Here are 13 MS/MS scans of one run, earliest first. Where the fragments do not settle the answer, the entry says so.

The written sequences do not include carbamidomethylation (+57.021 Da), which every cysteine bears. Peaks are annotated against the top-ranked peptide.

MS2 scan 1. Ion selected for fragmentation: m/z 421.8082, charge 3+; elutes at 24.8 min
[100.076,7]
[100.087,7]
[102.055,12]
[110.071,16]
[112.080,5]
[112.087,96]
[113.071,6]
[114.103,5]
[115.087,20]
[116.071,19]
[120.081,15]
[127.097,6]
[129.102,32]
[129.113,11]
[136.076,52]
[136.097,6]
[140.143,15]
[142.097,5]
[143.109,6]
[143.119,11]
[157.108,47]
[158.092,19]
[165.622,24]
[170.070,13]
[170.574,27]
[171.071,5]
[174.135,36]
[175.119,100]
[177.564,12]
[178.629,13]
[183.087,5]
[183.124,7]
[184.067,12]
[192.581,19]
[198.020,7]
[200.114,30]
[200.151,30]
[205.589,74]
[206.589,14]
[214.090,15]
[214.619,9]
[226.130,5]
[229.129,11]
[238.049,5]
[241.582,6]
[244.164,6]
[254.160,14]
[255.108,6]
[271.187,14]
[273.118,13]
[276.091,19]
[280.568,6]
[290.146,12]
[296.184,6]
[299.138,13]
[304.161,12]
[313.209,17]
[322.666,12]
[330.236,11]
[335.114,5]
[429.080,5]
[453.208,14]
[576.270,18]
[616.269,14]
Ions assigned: -
ID: not identified

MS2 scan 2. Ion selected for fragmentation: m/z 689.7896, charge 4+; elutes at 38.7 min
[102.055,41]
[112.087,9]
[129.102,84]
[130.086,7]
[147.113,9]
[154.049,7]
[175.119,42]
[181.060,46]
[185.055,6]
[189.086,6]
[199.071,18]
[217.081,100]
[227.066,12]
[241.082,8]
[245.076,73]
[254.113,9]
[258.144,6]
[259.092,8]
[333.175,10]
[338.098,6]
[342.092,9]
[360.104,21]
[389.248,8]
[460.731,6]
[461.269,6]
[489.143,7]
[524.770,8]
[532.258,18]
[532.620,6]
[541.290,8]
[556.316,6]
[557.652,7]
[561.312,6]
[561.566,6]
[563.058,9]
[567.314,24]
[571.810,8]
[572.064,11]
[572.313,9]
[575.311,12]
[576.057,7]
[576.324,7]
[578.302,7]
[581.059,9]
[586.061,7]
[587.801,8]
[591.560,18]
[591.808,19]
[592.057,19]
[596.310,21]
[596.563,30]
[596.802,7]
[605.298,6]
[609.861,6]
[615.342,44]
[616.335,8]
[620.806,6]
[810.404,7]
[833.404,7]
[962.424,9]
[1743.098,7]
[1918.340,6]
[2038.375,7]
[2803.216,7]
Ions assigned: -
ID: unknown

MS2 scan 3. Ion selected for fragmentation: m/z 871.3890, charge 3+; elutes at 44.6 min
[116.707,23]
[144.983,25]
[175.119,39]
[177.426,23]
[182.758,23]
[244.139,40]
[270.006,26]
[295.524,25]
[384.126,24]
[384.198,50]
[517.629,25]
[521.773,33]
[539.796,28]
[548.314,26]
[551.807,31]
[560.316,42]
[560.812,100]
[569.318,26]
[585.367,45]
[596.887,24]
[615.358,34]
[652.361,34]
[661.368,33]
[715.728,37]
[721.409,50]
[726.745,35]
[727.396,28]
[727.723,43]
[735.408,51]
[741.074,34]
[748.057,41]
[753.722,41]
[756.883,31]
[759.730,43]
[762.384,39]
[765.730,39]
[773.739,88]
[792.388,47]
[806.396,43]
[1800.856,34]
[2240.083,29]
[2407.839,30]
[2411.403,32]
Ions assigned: -
ID: no confident match

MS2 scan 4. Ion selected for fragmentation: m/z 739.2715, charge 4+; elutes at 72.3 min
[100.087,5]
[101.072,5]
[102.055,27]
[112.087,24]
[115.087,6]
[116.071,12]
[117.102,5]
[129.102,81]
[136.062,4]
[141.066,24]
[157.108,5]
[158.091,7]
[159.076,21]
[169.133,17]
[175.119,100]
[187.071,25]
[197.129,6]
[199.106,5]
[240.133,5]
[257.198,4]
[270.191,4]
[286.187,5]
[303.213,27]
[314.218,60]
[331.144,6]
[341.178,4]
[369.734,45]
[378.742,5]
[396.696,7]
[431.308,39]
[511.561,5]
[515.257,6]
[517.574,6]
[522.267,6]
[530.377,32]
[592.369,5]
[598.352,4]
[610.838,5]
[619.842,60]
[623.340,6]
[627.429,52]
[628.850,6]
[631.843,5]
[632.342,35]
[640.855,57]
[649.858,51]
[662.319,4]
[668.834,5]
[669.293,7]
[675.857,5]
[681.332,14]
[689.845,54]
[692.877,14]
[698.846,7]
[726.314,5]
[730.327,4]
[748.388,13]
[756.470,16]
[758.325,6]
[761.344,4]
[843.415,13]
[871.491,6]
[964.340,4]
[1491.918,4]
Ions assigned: -
ID: none found

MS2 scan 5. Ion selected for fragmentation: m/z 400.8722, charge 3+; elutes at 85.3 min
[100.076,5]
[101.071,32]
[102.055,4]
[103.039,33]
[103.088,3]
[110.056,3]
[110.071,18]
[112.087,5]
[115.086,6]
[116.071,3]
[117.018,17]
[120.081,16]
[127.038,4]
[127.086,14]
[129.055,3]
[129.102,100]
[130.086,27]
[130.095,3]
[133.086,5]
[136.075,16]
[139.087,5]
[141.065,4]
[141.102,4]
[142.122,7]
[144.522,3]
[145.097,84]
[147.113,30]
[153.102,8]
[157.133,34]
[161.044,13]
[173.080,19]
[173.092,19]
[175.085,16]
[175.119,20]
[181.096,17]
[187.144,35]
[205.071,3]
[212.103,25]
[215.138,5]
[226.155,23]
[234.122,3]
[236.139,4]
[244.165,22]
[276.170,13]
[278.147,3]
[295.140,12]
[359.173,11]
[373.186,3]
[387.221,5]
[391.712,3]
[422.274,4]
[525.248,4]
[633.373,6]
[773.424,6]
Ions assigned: y1 +K at 147.113 | y3 +FK at 422.274 | y5 +PN at 633.373 | b2 +TA at 173.092 | b4 +IT at 387.221 | y1-H2O at 129.102 | y1-NH3 at 130.086 | a2 at 145.097 | PNF internal at 359.173 | F immonium at 120.081
ID: TAITT(+79.97)PNFKK
P(correct): 60%
Alternatives: TAIT(+79.97)TPNFKK, probability 5%; something else, probability 35%

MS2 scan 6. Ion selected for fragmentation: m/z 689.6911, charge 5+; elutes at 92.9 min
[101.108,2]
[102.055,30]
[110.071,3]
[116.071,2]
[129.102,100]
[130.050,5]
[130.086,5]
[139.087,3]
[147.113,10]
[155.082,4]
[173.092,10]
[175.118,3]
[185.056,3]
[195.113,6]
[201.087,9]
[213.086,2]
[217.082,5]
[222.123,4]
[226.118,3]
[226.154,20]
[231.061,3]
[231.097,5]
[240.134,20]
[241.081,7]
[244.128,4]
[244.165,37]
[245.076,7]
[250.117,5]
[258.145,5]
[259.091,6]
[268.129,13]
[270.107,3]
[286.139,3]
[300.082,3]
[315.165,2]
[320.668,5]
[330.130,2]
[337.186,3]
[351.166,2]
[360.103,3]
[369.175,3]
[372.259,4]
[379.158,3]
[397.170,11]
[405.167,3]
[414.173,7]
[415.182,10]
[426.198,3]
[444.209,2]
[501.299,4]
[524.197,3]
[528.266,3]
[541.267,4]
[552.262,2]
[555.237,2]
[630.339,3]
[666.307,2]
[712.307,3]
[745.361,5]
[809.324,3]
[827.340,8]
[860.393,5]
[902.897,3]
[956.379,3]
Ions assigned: -
ID: unassigned

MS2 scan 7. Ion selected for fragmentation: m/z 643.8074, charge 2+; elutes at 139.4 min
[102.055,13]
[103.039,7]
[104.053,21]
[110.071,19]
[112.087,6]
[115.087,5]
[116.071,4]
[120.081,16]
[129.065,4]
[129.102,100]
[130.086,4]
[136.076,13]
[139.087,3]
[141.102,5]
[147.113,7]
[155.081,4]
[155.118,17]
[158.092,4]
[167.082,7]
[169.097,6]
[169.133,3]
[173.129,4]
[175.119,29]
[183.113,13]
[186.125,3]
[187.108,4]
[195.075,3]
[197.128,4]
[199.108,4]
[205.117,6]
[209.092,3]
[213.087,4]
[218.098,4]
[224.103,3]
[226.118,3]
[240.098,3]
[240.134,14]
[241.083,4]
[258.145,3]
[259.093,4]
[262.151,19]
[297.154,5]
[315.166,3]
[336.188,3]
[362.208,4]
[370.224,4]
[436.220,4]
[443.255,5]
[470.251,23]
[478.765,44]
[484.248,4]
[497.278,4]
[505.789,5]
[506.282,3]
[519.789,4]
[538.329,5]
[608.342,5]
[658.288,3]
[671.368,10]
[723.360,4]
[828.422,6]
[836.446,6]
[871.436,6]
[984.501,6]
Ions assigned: y2 +VS at 205.117 | b2 +KG at 186.125 | b3 +E at 315.166 | b4 +K at 443.255 | b6 +LD at 671.368 | b6++ at 336.188 | y2-H2O at 187.108 | b2-NH3 at 169.097 | b3-H2O at 297.154 | b5-H2O at 538.329 | b8-H3PO4 at 871.436 | b8-H3PO4++ at 436.220 | b9-H3PO4 at 984.501 | E immonium at 102.055 | M immonium at 104.053
ID: KGEKLDMS(+79.97)LVS
P(correct): 90%
Calculated monoisotopic mass: 1285.5989 Da
Bond coverage: 5 of 10
Organism: Homo sapiens
Residues whose order the peaks leave open: K1-G2, L5-D6, M7-L9, V10-S11

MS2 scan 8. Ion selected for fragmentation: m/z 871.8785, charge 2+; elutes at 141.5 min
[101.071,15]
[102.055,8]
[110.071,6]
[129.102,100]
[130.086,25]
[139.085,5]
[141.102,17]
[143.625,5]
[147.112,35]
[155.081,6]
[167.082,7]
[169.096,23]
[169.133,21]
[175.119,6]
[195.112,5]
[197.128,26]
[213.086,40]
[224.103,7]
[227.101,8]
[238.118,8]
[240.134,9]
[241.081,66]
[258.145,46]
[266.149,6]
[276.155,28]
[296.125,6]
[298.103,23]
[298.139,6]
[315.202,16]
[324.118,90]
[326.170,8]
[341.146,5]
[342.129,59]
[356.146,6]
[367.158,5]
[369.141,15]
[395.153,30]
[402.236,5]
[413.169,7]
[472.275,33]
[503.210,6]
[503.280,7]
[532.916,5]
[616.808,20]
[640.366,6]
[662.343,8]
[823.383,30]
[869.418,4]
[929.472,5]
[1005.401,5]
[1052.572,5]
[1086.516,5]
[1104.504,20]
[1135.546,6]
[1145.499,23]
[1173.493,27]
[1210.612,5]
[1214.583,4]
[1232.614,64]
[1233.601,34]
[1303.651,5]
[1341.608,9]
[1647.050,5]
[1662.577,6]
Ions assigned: -
ID: no peptide assigned

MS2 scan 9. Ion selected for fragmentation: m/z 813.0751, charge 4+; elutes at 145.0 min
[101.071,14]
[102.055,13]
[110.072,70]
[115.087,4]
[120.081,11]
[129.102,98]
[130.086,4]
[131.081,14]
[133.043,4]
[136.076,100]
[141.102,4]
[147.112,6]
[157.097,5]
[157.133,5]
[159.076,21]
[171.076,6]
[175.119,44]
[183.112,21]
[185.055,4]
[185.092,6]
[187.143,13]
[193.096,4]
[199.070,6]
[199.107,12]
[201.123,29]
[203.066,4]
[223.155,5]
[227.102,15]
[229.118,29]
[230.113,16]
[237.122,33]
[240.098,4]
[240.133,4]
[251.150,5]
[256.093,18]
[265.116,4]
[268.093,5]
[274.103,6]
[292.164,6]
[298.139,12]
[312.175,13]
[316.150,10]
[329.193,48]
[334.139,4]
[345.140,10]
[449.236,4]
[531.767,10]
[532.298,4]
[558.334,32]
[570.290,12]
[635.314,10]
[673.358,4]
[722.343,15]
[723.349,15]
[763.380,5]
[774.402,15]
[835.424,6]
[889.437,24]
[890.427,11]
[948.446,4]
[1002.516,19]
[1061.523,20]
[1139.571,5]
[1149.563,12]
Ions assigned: -
ID: not identified

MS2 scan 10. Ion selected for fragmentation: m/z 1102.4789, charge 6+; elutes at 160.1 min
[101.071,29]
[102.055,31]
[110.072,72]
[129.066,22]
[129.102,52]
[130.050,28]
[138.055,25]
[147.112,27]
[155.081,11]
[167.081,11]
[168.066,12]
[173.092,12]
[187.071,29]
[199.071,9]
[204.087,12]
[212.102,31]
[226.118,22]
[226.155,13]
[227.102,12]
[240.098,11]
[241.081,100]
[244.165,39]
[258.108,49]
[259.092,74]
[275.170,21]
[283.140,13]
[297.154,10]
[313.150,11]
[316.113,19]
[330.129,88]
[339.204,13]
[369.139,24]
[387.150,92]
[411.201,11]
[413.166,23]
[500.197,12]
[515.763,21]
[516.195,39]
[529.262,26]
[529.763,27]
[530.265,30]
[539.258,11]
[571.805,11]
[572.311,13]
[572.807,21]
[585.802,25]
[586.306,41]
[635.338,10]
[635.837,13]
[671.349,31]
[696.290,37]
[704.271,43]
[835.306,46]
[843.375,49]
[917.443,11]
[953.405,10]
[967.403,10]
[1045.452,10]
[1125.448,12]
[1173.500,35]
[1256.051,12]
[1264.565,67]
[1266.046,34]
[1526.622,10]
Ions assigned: -
ID: unassigned

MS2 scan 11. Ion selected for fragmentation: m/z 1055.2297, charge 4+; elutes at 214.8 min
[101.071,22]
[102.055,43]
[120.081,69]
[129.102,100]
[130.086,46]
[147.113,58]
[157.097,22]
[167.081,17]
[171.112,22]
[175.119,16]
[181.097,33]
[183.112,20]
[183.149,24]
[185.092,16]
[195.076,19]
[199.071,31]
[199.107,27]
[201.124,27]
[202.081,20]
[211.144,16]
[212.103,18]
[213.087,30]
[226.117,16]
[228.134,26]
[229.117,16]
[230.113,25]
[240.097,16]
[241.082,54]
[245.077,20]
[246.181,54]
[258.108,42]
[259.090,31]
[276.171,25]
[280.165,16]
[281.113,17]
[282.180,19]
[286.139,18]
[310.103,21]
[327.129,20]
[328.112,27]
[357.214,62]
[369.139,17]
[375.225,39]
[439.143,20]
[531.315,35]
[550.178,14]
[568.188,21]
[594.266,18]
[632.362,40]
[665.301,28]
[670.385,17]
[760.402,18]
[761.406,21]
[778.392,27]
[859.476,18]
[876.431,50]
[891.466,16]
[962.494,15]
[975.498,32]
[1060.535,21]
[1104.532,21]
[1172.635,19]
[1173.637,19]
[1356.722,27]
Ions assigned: -
ID: no confident match

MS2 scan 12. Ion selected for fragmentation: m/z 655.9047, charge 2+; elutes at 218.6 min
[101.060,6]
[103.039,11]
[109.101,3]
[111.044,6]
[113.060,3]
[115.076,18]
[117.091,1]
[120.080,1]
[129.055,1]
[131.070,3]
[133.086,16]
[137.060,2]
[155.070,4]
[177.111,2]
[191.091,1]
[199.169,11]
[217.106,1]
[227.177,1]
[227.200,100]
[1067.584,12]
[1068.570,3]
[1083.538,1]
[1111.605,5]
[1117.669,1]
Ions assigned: -
ID: no reliable match

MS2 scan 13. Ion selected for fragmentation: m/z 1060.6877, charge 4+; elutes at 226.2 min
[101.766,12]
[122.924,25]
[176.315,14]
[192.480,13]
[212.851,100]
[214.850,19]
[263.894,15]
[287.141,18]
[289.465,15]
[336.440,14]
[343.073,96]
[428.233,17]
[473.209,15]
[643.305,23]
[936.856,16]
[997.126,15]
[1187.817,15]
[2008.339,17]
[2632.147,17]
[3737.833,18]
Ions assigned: -
ID: no reliable match

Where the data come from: Sample species: Homo sapiens. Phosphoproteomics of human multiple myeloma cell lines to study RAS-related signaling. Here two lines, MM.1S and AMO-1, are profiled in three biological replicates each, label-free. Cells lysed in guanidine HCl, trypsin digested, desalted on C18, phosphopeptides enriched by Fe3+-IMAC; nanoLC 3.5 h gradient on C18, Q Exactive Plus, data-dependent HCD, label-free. Conditions of this sample: health: multiple myeloma; strain: MM.1S; extract: phosphopeptide enrichment (Fe3+-IMAC). The protein sample was treated with trypsin for digestion. Mass spectrometer: Q Exactive Plus. Fragmentation method: HCD.